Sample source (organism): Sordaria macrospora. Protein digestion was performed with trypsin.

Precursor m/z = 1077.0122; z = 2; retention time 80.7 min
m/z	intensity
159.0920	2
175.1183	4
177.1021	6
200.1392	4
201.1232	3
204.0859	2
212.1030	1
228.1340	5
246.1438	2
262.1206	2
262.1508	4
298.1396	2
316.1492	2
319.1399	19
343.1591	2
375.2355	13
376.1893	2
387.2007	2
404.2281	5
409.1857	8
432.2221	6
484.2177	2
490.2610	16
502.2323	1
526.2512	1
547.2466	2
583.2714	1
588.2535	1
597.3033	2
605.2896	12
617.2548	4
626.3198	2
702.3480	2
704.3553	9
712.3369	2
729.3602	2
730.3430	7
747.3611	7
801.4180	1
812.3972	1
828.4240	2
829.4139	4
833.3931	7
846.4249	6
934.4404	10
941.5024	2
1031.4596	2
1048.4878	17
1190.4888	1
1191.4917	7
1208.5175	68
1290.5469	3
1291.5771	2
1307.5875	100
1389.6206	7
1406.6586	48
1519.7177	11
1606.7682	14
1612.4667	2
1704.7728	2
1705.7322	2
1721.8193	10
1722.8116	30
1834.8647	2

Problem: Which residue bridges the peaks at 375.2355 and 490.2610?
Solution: The gap is 115.0255, which matches aspartate (D), residue mass 115.0269.

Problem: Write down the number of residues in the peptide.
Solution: Length: 19 residues.

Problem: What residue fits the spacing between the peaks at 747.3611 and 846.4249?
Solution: The spacing of 99.0638 matches valine (V), whose residue mass is 99.0684.

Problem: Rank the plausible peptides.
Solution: GFNIDSLVVC(cam)NTEVDDLSR [high]

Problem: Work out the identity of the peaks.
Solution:
y1	175.1183
a2	177.1021
internal NI-CO	200.1392
internal SL	201.1232
internal NI	228.1340
y2	262.1508
internal IDS-H2O	298.1396
internal IDS	316.1492
b3	319.1399
internal NID	343.1591
y3	375.2355
a4	404.2281
b4	432.2221
y4	490.2610
b5	547.2466
y5-NH3	588.2535
y5	605.2896
b6-NH3	617.2548
y6	704.3553
b7-H2O	729.3602
b7-NH3	730.3430
b7	747.3611
b8-H2O	828.4240
b8-NH3	829.4139
y7	833.3931
b8	846.4249
y8	934.4404
y9-NH3	1031.4596
y9	1048.4878
y10-H2O	1190.4888
y10-NH3	1191.4917
y10	1208.5175
y11-NH3	1290.5469
y11	1307.5875
y12-NH3	1389.6206
y12	1406.6586
y13	1519.7177
y14	1606.7682
y15-NH3	1704.7728
y15	1721.8193
y16	1834.8647

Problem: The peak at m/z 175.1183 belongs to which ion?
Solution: The ion y1 accounts for m/z 175.1183: the last residue (R), charge 1+.

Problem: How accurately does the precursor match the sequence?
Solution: Theoretical m/z = 1077.0126, thus error = -0.4 ppm.

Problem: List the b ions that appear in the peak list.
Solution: b3, b4, b5, b7 and b8.